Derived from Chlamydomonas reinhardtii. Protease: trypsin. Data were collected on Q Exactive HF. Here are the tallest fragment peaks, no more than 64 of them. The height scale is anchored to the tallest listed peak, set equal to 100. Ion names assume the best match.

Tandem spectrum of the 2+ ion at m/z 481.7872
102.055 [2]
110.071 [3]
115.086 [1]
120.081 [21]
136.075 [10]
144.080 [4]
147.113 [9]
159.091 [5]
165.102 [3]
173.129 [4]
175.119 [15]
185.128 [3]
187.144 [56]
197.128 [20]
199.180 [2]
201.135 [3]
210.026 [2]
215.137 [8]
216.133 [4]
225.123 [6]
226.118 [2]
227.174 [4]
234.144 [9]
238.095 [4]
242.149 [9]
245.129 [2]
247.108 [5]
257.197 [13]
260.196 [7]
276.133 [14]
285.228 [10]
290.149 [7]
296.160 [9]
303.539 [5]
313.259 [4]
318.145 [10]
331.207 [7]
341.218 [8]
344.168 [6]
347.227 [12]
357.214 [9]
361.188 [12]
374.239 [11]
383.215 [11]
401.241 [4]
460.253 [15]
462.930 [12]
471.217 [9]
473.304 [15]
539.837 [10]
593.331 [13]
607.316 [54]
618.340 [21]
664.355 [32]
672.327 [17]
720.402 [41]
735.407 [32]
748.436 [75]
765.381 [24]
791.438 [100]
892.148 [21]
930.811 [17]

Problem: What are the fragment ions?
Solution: 147.11 y1; 260.20 y2; 374.24 y3; 473.30 y4; 748.44 y6; 215.14 b2; 357.21 y3-17; 197.13 b2-18; 187.14 a2; 120.08 Imm-F

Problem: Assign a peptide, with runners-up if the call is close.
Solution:
1. TIFQVNLK (prob. 99%)